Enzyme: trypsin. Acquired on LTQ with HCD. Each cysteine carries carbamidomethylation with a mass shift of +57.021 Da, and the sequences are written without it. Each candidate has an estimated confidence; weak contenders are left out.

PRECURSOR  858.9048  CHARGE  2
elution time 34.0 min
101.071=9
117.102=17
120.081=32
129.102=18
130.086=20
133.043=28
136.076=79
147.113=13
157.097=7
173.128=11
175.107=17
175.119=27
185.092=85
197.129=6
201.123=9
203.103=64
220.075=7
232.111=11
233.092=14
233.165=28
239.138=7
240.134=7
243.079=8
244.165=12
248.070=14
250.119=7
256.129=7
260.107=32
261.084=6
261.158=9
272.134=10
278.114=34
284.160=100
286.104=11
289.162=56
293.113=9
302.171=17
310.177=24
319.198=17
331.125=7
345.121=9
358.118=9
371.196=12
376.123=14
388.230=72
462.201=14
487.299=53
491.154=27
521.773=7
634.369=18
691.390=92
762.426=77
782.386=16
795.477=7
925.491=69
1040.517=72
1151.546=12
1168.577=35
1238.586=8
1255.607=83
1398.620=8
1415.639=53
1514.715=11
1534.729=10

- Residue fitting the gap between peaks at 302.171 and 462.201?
  Between the peaks lies a gap of 160.030, matching cysteine (C) with carbamidomethylation, for which the residue mass is 160.031.

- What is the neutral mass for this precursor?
  In daltons, 1715.795, from (m/z − 1.00728) × 2.

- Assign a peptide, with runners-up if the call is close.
  - TTVCSQDYAGFVVNR (confident, 99%)

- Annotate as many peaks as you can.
  175.119 y1; 289.162 y2; 388.230 y3; 487.299 y4; 634.369 y5; 691.390 y6; 762.426 y7; 925.491 y8; 1040.517 y9; 1168.577 y10; 1255.607 y11; 1415.639 y12; 1514.715 y13; 203.103 b2; 302.171 b3; 462.201 b4; 272.134 y2-NH3; 1151.546 y10-NH3; 1238.586 y11-NH3; 1398.620 y12-NH3; 185.092 b2-H2O; 284.160 b3-H2O; 175.107 a2; 173.128 internal-TV-CO; 201.123 internal-TV; 220.075 internal-CS-CO; 232.111 internal-VC-CO; 248.070 internal-CS; 260.107 internal-VC; 331.125 internal-SQD; 491.154 internal-CSQD; 101.071 Imm-Q; 120.081 Imm-F; 133.043 Imm-C(cam); 136.076 Imm-Y

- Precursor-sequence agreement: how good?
  theoretical_mz=858.9041; error=+0.8 ppm.